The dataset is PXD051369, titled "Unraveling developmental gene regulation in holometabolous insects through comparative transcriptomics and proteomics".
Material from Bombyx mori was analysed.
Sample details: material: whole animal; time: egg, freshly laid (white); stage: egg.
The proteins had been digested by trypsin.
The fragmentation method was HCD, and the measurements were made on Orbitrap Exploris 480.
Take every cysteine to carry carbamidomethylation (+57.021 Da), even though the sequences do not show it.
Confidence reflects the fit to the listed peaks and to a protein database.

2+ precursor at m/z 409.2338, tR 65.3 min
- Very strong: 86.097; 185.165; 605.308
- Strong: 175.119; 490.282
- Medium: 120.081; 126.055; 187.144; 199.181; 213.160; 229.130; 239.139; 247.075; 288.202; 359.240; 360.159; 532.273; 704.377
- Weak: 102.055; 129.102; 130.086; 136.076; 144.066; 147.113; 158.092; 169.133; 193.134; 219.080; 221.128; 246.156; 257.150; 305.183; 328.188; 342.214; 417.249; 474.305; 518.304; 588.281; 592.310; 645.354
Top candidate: LVDMLAR
Assignment confidence: 0.99
Also possible: -
Modified residues: none
Molecular formula: C35H64N10O10S
Precursor mass error: +0.4 ppm
Intensity explained: 76%
Precursor neutral mass: 816.453 Da
Fragment matches:
m/z 175.119: y1
m/z 246.156: y2
m/z 359.240: y3
m/z 490.282: y4
m/z 605.308: y5
m/z 704.377: y6
m/z 213.160: b2
m/z 328.188: b3
m/z 158.092: y1-NH3
m/z 229.130: y2-NH3
m/z 342.214: y3-NH3
m/z 588.281: y5-NH3
m/z 185.165: a2
m/z 219.080: internal-DM-CO
m/z 247.075: internal-DM
m/z 360.159: internal-DML
m/z 86.097: immonium L/I